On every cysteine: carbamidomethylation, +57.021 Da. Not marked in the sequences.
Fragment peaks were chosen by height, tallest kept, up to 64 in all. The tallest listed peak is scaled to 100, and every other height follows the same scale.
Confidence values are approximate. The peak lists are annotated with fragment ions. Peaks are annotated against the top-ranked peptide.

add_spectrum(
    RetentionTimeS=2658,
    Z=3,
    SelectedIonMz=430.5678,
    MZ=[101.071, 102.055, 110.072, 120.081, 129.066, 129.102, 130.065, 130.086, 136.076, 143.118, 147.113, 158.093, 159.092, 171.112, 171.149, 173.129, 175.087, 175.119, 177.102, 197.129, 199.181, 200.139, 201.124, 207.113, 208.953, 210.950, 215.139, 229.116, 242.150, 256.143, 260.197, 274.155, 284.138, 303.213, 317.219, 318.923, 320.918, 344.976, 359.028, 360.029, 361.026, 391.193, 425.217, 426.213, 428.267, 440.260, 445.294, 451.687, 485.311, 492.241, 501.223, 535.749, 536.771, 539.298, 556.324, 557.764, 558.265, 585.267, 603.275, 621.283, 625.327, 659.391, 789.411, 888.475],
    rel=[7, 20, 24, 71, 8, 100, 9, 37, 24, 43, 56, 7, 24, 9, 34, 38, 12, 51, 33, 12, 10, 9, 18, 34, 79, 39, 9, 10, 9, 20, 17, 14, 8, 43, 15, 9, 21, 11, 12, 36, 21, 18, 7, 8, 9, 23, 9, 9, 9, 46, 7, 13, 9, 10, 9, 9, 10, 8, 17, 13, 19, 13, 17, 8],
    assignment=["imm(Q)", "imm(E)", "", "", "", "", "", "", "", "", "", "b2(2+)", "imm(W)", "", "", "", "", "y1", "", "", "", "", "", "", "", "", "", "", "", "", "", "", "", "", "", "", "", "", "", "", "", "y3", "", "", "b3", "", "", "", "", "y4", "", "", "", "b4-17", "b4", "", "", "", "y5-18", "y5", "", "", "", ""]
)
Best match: KWLQLETSER (confidence 90%)
PTMs: none | Chemical formula: C57H92N16O18 | Calculated mass: 1288.6776 Da | Matched intensity: 17% | Bond coverage: 7 of 9 | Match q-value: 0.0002 | Protein: Protein Jumonji (Jarid2, Q62315) | Location: 1126-1135

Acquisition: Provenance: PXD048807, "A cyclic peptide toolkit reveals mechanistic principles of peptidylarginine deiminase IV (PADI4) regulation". The sample is from Mus musculus. Conditions of this sample: strain: E14 mouse embryonic stem cells; material: cell lysate; genotype: stable expression of human PADI4; extract: cyclic peptide pull-down. Protease: trypsin. MS2 spectra: HCD, acquired on Q Exactive.